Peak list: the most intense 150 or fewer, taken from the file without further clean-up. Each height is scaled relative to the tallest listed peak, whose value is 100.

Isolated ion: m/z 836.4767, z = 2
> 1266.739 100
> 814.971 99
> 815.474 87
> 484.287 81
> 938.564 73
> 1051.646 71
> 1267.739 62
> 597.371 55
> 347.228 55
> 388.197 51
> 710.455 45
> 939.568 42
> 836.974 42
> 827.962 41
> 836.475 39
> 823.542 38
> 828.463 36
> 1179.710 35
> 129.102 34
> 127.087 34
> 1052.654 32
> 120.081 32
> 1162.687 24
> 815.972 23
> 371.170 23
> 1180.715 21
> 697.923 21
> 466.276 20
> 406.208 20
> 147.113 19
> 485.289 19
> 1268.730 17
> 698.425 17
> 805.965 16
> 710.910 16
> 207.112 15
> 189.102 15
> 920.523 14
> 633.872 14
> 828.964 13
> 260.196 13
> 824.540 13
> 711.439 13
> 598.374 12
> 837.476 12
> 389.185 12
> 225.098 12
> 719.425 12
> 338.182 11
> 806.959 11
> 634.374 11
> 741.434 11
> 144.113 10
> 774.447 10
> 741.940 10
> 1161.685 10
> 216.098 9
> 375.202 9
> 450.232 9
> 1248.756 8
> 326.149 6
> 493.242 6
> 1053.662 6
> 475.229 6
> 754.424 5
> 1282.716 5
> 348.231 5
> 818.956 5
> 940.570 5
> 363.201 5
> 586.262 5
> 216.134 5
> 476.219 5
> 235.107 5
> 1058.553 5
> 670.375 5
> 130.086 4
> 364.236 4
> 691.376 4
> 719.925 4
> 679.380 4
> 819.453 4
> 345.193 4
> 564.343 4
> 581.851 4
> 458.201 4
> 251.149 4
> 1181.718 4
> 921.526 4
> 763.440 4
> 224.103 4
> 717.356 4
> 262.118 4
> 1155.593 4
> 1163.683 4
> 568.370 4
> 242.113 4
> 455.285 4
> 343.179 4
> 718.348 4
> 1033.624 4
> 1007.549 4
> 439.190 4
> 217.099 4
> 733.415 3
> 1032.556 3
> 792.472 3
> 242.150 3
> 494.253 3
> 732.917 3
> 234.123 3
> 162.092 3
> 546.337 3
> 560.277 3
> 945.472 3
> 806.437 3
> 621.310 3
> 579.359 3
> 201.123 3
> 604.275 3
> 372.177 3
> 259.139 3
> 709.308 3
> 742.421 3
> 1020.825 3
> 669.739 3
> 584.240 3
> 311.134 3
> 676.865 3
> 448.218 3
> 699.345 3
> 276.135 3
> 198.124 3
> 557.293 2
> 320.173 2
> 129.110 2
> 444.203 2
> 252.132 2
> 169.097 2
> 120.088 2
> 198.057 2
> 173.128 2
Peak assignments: 147.11 y1, 260.20 y2, 347.23 y3, 484.29 y4, 597.37 y5, 710.46 y6, 823.54 y7, 938.56 y8, 1051.65 y9, 1179.71 y10, 1266.74 y11, 633.87 y11^2, 697.92 y12^2, 741.43 y13^2, 406.21 b3, 493.24 b4, 129.10 y1-H2O, 130.09 y1-NH3, 466.28 y4-H2O, 579.36 y5-H2O, 1161.69 y10-H2O, 1162.69 y10-NH3, 581.85 y10-NH3^2, 732.92 y13-NH3^2, 388.20 b3-H2O, 389.19 b3-NH3, 475.23 b4-H2O, 476.22 b4-NH3, 604.28 b5-NH3, 717.36 b6-NH3, 945.47 b8-NH3, 1058.55 b9-NH3, 754.42 b13-H2O^2, 827.96 prec-NH3^2, 836.48 prec^2, 173.13 internal-SL-CO, 198.12 internal-SK-H2O, 201.12 internal-SL, 216.10 internal-SQ, 216.13 internal-SK, 225.10 internal-HS, 242.15 internal-QL, 251.15 internal-IH, 320.17 internal-IHS-H2O, 338.18 internal-IHS, 364.24 internal-IIH, 455.29 internal-LDII, 120.08 F immonium, 217.10 internal-SQ 13C, 348.23 y3 13C, 485.29 y4 13C, 598.37 y5 13C, 634.37 y11^2 13C, 698.43 y12^2 13C, 733.42 y13-NH3^2 13C, 741.94 y13^2 13C, 824.54 y7 13C, 828.46 prec-NH3^2 13C, 828.96 prec-NH3^2 13C2, 836.97 prec^2 13C, 837.48 prec^2 13C2, 939.57 y8 13C, 940.57 y8 13C2, 1052.65 y9 13C, 1053.66 y9 13C2, 1163.68 y10-NH3 13C, 1180.72 y10 13C, 1181.72 y10 13C2, 1267.74 y11 13C
Peptide matches:
  (+43.01)-FSKSQLDIIIHSLK, probability 80%
  FSK(+43.01)SQLDIIIHSLK, probability 20%
Positional isomers that this scan does not fully resolve.
Measured neutral mass: 1670.939 Da

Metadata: The sample was sourced from Homo sapiens. Conditions of this sample: strain: LoVo. The proteins had been digested by trypsin. Note that fragmentation was by HCD.